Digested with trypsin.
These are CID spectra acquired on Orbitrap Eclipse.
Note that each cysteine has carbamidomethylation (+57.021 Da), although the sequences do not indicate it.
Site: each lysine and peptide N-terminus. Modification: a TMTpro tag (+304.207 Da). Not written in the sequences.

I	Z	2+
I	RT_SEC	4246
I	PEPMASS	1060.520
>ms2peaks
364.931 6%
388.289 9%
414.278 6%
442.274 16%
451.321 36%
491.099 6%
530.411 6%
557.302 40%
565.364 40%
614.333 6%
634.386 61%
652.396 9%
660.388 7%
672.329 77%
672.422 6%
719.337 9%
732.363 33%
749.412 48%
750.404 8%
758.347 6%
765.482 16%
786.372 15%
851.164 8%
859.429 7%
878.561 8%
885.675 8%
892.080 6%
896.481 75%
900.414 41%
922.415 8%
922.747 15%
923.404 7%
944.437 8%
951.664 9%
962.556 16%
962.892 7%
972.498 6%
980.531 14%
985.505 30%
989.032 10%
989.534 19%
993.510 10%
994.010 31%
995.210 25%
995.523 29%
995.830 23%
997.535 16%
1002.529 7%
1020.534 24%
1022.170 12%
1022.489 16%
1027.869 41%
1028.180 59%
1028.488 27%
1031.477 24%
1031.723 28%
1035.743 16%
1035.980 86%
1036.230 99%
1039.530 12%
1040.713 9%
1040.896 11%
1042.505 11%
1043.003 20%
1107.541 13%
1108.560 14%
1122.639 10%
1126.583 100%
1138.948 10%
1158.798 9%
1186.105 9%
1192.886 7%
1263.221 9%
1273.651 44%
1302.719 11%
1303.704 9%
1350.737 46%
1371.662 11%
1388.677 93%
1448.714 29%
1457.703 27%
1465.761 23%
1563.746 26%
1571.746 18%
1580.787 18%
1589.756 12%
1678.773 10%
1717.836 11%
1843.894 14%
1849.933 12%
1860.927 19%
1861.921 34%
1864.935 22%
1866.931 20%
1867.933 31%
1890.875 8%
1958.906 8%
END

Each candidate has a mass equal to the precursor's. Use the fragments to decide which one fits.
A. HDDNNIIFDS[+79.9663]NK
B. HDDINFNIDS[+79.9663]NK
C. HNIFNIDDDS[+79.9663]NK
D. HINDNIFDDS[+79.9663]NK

A (HDDNNIIFDS[+79.9663]NK). Matching the b and y ions to the spectrum gives 15 for A, 11 for B, 7 for C and 7 for D.

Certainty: confident
Assigned peaks:
a(1) 414.28
b(1) 442.27
y(1) 451.32
b(2) 557.30
y(2) 565.36
y(3)-H3PO4 634.39
b(3) 672.33
y(3) 732.36
y(4)-H3PO4 749.41
b(4) 786.37
y(5)-H3PO4 896.48
b(5) 900.41
y(6) 1107.54
b(7) 1126.58
b(8) 1273.65
y(9)-H3PO4 1350.74
b(9)-NH3 1371.66
b(9) 1388.68
y(9) 1448.71
b(10)-H3PO4 1457.70
y(10)-H3PO4 1465.76
y(10) 1563.75
b(11)-H3PO4 1571.75
y(11)-H3PO4 1580.79
y(11) 1678.77